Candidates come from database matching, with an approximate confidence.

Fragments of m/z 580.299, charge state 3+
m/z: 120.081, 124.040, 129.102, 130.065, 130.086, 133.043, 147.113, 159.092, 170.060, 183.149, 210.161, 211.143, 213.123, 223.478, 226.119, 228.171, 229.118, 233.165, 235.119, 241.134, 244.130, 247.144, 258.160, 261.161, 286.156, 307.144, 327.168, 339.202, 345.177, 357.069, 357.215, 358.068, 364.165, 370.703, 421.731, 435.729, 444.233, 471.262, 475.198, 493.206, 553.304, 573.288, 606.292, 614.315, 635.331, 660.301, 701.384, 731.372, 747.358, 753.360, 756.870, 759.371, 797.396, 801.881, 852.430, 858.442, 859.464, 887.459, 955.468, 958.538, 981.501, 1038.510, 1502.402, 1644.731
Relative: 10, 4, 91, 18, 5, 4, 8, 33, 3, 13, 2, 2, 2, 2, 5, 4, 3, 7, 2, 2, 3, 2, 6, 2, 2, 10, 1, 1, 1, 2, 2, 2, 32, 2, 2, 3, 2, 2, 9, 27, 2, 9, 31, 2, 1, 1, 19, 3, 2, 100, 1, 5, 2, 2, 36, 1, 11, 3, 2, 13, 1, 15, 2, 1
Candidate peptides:
  KVETDKWVFIEGC(cam)K | 0.99
PTMs: carbamidomethylation on C13
Matched intensity: 83%
Bond coverage: 11 of 13
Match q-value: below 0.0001
Residues the ladder does not order: K1-V2, T4-D5
Explained peaks: 120.081 -> imm F, 129.102 -> y1-H2O, 130.086 -> y1-NH3, 133.043 -> imm C(cam), 147.113 -> y1, 159.092 -> imm W, 210.161 -> b2-H2O, 211.143 -> b2-NH3, 228.171 -> b2, 229.118 -> internal VE, 233.165 -> internal FI-CO, 244.130 -> internal DK, 247.144 -> internal VF, 258.160 -> internal WV-CO, 261.161 -> internal FI, 286.156 -> internal WV, 307.144 -> y2, 327.168 -> internal TDK-H2O, 339.202 -> b3-H2O, 345.177 -> internal TDK, 357.215 -> b3, 364.165 -> y3, 444.233 -> b7++, 475.198 -> y4-H2O, 493.206 -> y4, 573.288 -> b5, 606.292 -> y5, 701.384 -> b6, 747.358 -> y12-H2O++, 753.360 -> y6, 852.430 -> y7, 859.464 -> a7, 887.459 -> b7, 1038.510 -> y8

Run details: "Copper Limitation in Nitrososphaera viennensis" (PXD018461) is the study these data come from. The sample was obtained from Nitrososphaera viennensis EN76. Experimental condition: strain: EN76; material: cells; treatment: copper limitation (TETA chelator); time: 13 days; extract: TRIzol protein extract. Enzyme: trypsin. Source instrument: Q Exactive Plus. Fragments with a clear isotope pattern were recalculated as singly charged ions.